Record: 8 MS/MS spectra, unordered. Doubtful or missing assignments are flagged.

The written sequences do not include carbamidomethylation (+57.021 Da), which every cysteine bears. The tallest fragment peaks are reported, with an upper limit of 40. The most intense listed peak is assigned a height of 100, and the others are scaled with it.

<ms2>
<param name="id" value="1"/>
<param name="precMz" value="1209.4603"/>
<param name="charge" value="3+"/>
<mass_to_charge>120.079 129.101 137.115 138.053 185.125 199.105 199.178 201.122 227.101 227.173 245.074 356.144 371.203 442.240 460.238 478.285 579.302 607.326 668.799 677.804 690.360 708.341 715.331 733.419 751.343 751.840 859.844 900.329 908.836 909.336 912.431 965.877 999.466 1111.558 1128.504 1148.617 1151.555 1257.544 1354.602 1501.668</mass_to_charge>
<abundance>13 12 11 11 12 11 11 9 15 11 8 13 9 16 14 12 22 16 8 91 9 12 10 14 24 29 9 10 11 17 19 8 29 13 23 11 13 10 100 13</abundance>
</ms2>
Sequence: GK(+8)GNIET(ph)S(ph)S(ph)EDEDDTADLFPEESGFEHAWR(+10), 50%; or GK(+8)GNIET(ph)SS(ph)EDEDDT(ph)ADLFPEESGFEHAWR(+10), 20%; or GK(+8)GNIET(ph)S(ph)SEDEDDT(ph)ADLFPEESGFEHAWR(+10), 20%; or GK(+8)GNIETS(ph)S(ph)EDEDDT(ph)ADLFPEESGFEHAWR(+10), 10%
Matched peaks for the first candidate:
120.079  immonium F
185.125  y1
199.105  int. PE-CO
227.101  int. PE
245.074  int. ED
356.144  int. PEE
371.203  y2
442.240  y3
478.285  b5
579.302  y4
607.326  b6
668.799  y11-H2O(2+)
677.804  y11(2+)
690.360  b7-H3PO4
708.341  y5
751.343  y12(2+)
751.840  y12(2+) M+1
912.431  y7
999.466  y8
1128.504  y9
1257.544  y10
1354.602  y11
1501.668  y12

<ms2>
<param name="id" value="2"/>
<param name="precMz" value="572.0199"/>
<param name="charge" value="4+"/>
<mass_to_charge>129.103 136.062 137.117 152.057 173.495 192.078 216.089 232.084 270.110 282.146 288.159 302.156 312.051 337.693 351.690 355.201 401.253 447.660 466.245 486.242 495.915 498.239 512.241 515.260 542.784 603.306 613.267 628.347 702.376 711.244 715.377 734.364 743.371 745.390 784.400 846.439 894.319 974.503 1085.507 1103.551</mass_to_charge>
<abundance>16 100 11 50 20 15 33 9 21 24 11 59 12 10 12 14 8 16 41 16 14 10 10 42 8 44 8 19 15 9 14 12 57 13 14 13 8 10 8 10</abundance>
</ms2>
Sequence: none found

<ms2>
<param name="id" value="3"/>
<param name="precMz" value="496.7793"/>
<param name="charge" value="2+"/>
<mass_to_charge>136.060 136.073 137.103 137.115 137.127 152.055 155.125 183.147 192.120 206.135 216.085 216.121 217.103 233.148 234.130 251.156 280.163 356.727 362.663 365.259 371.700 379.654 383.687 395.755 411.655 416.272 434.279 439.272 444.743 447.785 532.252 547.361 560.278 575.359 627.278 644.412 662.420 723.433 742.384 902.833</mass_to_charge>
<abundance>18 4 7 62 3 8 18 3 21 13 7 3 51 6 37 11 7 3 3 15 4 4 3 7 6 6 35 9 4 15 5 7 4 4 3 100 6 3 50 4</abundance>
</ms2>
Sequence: NK(+8)PLS(ph)PIK(+8), 99%
Matched peaks:
137.115  y1-H2O
155.125  y1
233.148  b2-H2O
234.130  b2-NH3
251.156  b2
365.259  y3
371.700  y6(2+)
434.279  y4-H3PO4
447.785  precursor-H3PO4(2+)
532.252  y4
547.361  y5-H3PO4
644.412  y6-H3PO4
742.384  y6

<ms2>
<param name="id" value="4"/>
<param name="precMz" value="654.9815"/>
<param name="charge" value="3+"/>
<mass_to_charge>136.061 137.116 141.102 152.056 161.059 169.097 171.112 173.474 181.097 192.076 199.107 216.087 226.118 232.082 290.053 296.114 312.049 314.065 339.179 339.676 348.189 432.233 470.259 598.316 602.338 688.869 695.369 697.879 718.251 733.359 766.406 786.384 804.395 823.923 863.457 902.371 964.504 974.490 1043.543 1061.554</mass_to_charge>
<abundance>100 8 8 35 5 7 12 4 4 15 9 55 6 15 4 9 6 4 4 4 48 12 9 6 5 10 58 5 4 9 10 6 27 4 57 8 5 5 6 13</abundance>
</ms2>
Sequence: SDK(+8)S(ph)PDLAPTPAPQSTPR(+10), 95%; or S(ph)DK(+8)SPDLAPTPAPQSTPR(+10), 5%
Matched peaks for the first candidate:
141.102  int. AP-CO
169.097  int. AP
171.112  int. PT-CO
181.097  int. PT-H2O
199.107  int. PT
226.118  int. PQ
339.676  y6-NH3(2+)
348.189  y6(2+)
432.233  y8(2+)
470.259  y4
598.316  y5
695.369  y6
718.251  b6
733.359  b7-H3PO4
766.406  y7
804.395  b8-H3PO4
863.457  y8
902.371  b8
964.504  y9
1043.543  y10-H2O
1061.554  y10

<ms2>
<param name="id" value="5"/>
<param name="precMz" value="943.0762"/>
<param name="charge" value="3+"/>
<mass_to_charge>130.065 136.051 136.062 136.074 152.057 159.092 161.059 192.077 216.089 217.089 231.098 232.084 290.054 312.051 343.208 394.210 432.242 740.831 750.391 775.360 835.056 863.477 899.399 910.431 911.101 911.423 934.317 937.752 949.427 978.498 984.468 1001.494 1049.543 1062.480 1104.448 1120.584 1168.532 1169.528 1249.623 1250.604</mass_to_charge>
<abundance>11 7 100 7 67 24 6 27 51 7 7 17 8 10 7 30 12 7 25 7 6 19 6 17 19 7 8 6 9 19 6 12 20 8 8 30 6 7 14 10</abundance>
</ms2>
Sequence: R(+10)SAS(ph)PDDDLGSSNWEAADLGNEER(+10)K(+8), 85%; or R(+10)S(ph)ASPDDDLGSSNWEAADLGNEER(+10)K(+8), 15%
Matched peaks for the first candidate:
159.092  immonium W
394.210  b4-H3PO4
432.242  y7(2+)
740.831  b14-H3PO4(2+)
750.391  y6
863.477  y7
910.431  precursor-H3PO4(3+)
934.317  b8
949.427  b9-H3PO4
978.498  y8
1049.543  y9
1062.480  y19(2+)
1104.448  b10
1120.584  y10
1168.532  y21(2+)
1249.623  y11

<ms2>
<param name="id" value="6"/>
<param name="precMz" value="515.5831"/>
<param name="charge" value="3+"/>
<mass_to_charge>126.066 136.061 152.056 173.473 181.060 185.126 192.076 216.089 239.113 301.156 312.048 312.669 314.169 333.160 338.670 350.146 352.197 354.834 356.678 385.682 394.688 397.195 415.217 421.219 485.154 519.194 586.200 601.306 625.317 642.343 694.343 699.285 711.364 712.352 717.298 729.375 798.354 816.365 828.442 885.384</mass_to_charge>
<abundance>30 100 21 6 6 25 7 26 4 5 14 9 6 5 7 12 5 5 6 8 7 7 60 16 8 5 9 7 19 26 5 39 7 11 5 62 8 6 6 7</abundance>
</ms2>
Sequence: ITHS(ph)PTVSQVTER(+10), 95%
Matched peaks:
185.126  y1
239.113  int. TH
312.669  y5-H2O(2+)
314.169  y2
350.146  b6-H2O(2+)
352.197  b3
356.678  y6-NH3(2+)
415.217  y3
421.219  b4-H3PO4
519.194  b4
625.317  y5-NH3
642.343  y5
699.285  b6-H2O
711.364  y6-H2O
712.352  y6-NH3
717.298  b6
729.375  y6
798.354  b7-H2O
816.365  b7
828.442  y7
885.384  b8-H2O

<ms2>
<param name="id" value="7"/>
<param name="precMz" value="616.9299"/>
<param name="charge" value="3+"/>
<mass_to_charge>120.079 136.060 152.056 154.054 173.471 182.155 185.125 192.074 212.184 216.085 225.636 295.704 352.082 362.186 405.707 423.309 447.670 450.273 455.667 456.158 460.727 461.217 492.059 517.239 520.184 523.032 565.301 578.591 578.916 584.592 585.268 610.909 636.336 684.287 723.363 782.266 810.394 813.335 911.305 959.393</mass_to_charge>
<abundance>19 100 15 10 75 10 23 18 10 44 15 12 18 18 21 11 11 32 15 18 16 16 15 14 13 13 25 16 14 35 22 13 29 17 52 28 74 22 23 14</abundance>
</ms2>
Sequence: FAR(+10)S(ph)DDEQSSADK(+8)ER(+10), 99%
Matched peaks:
120.079  immonium F
185.125  y1
225.636  y3(2+)
362.186  y6(2+)
405.707  y7(2+)
450.273  y3
456.158  b7(2+)
460.727  y8-H2O(2+)
461.217  y8-NH3(2+)
520.184  b8(2+)
565.301  y4
610.909  precursor-H2O(3+)
636.336  y5
684.287  b6-H3PO4
723.363  y6
782.266  b6
810.394  y7
813.335  b7-H3PO4
911.305  b7

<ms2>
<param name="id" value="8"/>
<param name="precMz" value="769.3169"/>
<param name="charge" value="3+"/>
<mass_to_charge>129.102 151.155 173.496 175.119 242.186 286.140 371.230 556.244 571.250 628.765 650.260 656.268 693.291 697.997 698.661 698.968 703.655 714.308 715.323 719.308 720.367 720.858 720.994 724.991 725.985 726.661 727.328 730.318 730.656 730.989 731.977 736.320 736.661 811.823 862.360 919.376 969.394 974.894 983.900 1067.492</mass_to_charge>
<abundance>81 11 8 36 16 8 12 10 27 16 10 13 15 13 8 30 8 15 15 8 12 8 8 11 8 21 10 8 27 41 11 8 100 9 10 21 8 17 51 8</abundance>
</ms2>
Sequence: not identified

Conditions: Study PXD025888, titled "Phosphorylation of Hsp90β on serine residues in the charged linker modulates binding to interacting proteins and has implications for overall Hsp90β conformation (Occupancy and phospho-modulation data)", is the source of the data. Organism(s): Homo sapiens. The instrument used was Orbitrap Fusion.